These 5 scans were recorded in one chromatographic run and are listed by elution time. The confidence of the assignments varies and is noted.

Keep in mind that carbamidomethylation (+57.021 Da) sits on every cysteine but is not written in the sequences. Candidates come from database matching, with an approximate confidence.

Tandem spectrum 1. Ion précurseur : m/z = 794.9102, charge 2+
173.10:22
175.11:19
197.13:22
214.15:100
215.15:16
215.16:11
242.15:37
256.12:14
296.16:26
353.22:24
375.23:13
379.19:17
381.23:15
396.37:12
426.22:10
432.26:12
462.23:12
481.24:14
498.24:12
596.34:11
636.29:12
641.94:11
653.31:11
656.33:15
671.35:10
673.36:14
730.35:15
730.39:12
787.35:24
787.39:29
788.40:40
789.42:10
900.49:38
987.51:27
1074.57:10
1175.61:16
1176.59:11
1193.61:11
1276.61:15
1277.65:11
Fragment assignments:
- a2, 214.15
- b2, 242.15
- b3-NH3, 296.16
- y3, 375.23
- y4, 432.26
- y7-NH3, 656.33
- y7, 673.36
- y8, 730.39
- y9, 787.39
- y10, 900.49
- y11, 987.51
- y12, 1074.57
- y13, 1175.61
Best match: QLATTSSLGGPGSGSLR
Chance of being right: 99%
Alternatives: none in contention
Modified residues: none
Mass error: -9.9 ppm

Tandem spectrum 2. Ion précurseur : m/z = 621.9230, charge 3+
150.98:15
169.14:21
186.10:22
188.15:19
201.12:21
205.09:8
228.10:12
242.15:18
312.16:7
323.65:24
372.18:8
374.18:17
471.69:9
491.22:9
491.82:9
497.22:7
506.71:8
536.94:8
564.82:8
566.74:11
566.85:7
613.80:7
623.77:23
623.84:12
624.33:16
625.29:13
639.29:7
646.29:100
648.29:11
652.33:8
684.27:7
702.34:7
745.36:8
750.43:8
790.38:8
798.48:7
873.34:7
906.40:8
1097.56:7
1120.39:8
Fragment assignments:
- y5²⁺, 323.65
- b5, 491.22
- y5, 646.29
- y6, 745.36
Best match: AASNFFM(+15.99)SSCVPCVDR
Chance of being right: 60%
Alternatives: none in contention

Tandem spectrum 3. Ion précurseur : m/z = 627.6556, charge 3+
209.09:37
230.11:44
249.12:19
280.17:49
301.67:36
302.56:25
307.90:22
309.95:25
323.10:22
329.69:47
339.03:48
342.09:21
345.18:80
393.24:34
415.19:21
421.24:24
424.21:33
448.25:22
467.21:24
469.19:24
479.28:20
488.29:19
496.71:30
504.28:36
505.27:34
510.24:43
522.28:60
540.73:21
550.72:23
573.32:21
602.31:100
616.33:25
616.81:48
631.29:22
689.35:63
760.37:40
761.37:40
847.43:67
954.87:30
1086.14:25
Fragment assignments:
- b2, 209.09
- a3, 280.17
- y6²⁺, 301.67
- y7²⁺, 345.18
- b4, 421.24
- y9²⁺, 424.21
- y4, 448.25
- b5-H2O, 504.28
- y5, 505.27
- b5, 522.28
- y6, 602.31
- y13²⁺, 616.33
- y7, 689.35
- y9, 847.43
Best match: (-17.03)-QPVLTQPSSLSASPGTTAR
Chance of being right: 90%
Alternatives: none in contention
Modified residues: cyclisation to pyroglutamate on the N-terminus
Mass error: -10.1 ppm

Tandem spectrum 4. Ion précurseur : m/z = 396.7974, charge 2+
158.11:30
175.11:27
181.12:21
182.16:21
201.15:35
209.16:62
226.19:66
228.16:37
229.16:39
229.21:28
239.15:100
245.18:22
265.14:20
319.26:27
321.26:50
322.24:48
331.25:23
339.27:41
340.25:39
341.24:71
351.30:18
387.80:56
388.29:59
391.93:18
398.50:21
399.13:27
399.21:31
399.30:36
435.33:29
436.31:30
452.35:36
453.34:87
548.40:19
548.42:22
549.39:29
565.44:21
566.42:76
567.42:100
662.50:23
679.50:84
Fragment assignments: -
Best match: unidentified

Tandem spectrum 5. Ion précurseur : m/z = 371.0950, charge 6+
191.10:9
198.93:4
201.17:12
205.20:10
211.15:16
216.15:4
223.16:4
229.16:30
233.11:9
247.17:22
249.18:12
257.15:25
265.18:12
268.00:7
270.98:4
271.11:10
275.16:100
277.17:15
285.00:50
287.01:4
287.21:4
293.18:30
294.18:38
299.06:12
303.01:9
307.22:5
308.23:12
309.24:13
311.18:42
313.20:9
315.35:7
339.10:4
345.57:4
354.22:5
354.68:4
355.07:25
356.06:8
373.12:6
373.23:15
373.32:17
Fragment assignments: -
Best match: no peptide assigned

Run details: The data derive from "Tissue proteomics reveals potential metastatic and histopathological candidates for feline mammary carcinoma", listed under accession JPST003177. Digestion was done with trypsin.